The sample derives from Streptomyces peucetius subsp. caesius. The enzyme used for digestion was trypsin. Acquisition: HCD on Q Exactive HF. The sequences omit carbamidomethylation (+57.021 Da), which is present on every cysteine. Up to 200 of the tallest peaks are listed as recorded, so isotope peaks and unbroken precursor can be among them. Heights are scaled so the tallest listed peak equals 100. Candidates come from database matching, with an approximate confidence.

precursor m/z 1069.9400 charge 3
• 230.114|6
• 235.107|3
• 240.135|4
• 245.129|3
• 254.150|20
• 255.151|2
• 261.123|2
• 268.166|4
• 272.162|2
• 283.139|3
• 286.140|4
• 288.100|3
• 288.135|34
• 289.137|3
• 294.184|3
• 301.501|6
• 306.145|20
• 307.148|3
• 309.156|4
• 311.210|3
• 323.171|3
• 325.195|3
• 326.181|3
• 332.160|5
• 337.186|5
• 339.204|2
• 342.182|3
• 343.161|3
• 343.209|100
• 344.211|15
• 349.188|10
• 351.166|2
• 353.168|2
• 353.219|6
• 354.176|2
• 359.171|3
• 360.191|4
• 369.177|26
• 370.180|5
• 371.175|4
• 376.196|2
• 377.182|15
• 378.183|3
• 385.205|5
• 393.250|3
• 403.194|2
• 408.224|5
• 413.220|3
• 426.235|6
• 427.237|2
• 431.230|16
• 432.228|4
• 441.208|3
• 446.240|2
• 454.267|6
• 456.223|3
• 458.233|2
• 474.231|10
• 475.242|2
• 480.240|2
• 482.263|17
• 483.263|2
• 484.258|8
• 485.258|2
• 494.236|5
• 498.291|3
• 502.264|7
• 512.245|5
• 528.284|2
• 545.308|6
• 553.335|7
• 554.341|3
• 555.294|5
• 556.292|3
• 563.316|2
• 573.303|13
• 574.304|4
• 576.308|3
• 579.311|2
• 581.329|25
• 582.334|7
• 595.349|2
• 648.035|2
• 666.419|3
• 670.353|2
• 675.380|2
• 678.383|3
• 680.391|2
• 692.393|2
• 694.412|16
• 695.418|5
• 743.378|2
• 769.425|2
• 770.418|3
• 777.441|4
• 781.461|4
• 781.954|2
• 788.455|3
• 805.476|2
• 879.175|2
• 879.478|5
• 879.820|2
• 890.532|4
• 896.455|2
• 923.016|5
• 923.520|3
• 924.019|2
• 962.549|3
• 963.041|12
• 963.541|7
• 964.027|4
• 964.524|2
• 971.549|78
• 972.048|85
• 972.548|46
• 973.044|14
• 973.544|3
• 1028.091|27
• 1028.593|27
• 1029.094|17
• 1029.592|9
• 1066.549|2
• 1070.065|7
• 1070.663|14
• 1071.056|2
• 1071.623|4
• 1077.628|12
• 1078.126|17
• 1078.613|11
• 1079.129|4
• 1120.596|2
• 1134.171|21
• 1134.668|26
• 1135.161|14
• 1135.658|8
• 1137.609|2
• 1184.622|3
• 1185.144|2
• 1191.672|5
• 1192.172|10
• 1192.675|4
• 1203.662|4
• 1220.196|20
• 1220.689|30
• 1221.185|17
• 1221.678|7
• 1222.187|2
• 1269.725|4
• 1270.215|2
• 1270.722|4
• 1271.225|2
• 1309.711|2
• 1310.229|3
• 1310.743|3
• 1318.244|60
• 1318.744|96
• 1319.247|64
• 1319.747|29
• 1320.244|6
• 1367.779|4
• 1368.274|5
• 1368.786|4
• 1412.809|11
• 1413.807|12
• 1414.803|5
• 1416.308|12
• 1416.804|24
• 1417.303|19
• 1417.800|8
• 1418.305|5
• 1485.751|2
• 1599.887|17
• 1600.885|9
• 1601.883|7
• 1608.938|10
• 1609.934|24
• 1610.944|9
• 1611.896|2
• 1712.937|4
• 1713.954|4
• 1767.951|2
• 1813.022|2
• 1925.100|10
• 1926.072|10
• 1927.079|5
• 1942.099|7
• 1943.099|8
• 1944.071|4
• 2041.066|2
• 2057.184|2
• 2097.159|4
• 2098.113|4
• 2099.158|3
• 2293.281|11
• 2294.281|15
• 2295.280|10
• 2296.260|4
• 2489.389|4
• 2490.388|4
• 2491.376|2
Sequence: FSAAPVPVGDLVIPPGEVVLIGLAPANRDPAR
Certainty: 99%
Other contenders: n/a
Molecular formula: C147H239N39O41
Precursor mass error: +5.2 ppm
Intensity explained: 72%
Bond coverage: 18 of 31
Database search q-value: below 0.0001
Residues whose order the peaks leave open: F1-S2, P15-E17, V18-I21, G22-L23, A24-R28, P30-R32
Labelled peaks:
230.114 → internal SAA
235.107 → b2
240.135 → internal AAP
254.150 → internal PVG
255.151 → internal PVG iso1
268.166 → internal APV
283.139 → internal PAN
286.140 → internal GDL
288.135 → b3-H2O
289.137 → b3-H2O iso1
294.184 → internal PVP
306.145 → b3
307.148 → b3 iso1
326.181 → y3-NH3
339.204 → internal AAPV
343.209 → y3
344.211 → y3 iso1
349.188 → a4
353.219 → internal VPVG
354.176 → internal APAN
359.171 → b4-H2O
369.177 → internal PVGD
370.180 → internal PVGD iso1
377.182 → b4
378.183 → b4 iso1
385.205 → internal VGDL
393.250 → internal PVPV
441.208 → y4-NH3
446.240 → a5
456.223 → b5-H2O
458.233 → y4
474.231 → b5
482.263 → internal PVGDL
483.263 → internal PVGDL iso1
484.258 → y9 2+
545.308 → a6
555.294 → b6-H2O
556.292 → b6-H2O iso1
573.303 → b6
574.304 → b6 iso1
579.311 → internal PPGEVV
581.329 → internal PVGDLV
582.334 → internal PVGDLV iso1
595.349 → internal PGEVVL
670.353 → b7
769.425 → b8
781.461 → y15 2+
923.016 → y18 2+
923.520 → y18 2+ iso1
924.019 → y18 2+ iso2
962.549 → y19-H2O 2+
963.041 → y19-NH3 2+
963.541 → y19-NH3 2+ iso1
971.549 → y19 2+
972.048 → y19 2+ iso1
972.548 → y19 2+ iso2
973.044 → y19 2+ iso3
1028.091 → y20 2+
1028.593 → y20 2+ iso1
1029.094 → y20 2+ iso2
1029.592 → y20 2+ iso3
1077.628 → y21 2+
1078.126 → y21 2+ iso1
1120.596 → y11-NH3
1134.171 → y22 2+
1134.668 → y22 2+ iso1
1135.161 → y22 2+ iso2
1135.658 → y22 2+ iso3
1137.609 → y11
1191.672 → y23 2+
1192.172 → y23 2+ iso1
1192.675 → y23 2+ iso2
1220.196 → y24 2+
1220.689 → y24 2+ iso1
1221.185 → y24 2+ iso2
1221.678 → y24 2+ iso3
1269.725 → y25 2+
1318.244 → y26 2+
1318.744 → y26 2+ iso1
1319.247 → y26 2+ iso2
1319.747 → y26 2+ iso3
1367.779 → y27 2+
1368.274 → y27 2+ iso1
1368.786 → y27 2+ iso2
1416.308 → y28 2+
1416.804 → y28 2+ iso1
1417.303 → y28 2+ iso2
1417.800 → y28 2+ iso3
1942.099 → y19
1943.099 → y19 iso1